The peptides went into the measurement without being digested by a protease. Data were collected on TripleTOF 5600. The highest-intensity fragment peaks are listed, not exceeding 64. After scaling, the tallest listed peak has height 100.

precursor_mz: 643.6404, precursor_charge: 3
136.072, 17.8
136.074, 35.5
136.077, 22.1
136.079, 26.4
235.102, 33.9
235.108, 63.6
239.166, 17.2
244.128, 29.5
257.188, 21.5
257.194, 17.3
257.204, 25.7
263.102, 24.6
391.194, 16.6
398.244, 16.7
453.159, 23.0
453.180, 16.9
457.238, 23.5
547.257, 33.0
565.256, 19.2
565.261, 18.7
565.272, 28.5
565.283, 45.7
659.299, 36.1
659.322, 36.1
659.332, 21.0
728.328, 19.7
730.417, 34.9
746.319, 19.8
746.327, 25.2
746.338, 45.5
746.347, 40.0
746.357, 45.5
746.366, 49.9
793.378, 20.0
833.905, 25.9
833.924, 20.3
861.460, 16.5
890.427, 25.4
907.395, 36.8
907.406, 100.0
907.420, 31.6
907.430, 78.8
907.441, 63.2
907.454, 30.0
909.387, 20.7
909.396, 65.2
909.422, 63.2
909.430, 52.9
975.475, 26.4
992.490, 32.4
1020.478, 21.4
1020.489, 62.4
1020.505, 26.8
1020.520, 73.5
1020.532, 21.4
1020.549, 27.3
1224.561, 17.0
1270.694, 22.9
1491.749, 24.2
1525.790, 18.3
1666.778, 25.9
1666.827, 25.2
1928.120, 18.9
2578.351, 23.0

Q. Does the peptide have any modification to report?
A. Negative.

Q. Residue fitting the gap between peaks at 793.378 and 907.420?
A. Subtraction gives 114.042, which matches the residue mass of asparagine (N) (114.043).

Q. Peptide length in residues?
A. 16 residues in total.

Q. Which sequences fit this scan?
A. DFSSKLDNIYSSDKFY
Confidence: 0.99

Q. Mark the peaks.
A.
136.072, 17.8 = unassigned
136.074, 35.5 = unassigned
136.077, 22.1 = Y immonium
136.079, 26.4 = unassigned
235.102, 33.9 = unassigned
235.108, 63.6 = a2
239.166, 17.2 = unassigned
244.128, 29.5 = unassigned
257.188, 21.5 = unassigned
257.194, 17.3 = unassigned
257.204, 25.7 = unassigned
263.102, 24.6 = b2
391.194, 16.6 = int(NIY)
398.244, 16.7 = unassigned
453.159, 23.0 = int(YSSD)
453.180, 16.9 = unassigned
457.238, 23.5 = y3
547.257, 33.0 = b5-H2O
565.256, 19.2 = unassigned
565.261, 18.7 = b5
565.272, 28.5 = unassigned
565.283, 45.7 = unassigned
659.299, 36.1 = y5
659.322, 36.1 = unassigned
659.332, 21.0 = unassigned
728.328, 19.7 = y6-H2O
730.417, 34.9 = unassigned
746.319, 19.8 = unassigned
746.327, 25.2 = unassigned
746.338, 45.5 = y6
746.347, 40.0 = unassigned
746.357, 45.5 = unassigned
746.366, 49.9 = unassigned
793.378, 20.0 = b7
833.905, 25.9 = y14(2+)
833.924, 20.3 = unassigned
861.460, 16.5 = unassigned
890.427, 25.4 = unassigned
907.395, 36.8 = unassigned
907.406, 100.0 = unassigned
907.420, 31.6 = b8
907.430, 78.8 = unassigned
907.441, 63.2 = y15(2+)
907.454, 30.0 = unassigned
909.387, 20.7 = unassigned
909.396, 65.2 = y7
909.422, 63.2 = unassigned
909.430, 52.9 = unassigned
975.475, 26.4 = unassigned
992.490, 32.4 = unassigned
1020.478, 21.4 = unassigned
1020.489, 62.4 = unassigned
1020.505, 26.8 = b9
1020.520, 73.5 = unassigned
1020.532, 21.4 = unassigned
1020.549, 27.3 = unassigned
1224.561, 17.0 = unassigned
1270.694, 22.9 = unassigned
1491.749, 24.2 = unassigned
1525.790, 18.3 = unassigned
1666.778, 25.9 = y14
1666.827, 25.2 = unassigned
1928.120, 18.9 = unassigned
2578.351, 23.0 = unassigned

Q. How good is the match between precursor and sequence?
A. The expected m/z is 643.6353, making the error +8.0 ppm.

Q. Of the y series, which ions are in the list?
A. y3, y5, y6, y7, y14 and y15.

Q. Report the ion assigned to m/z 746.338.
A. m/z 746.338 is assigned as y6, that is, the last 6 residues (SSDKFY), charge 1+.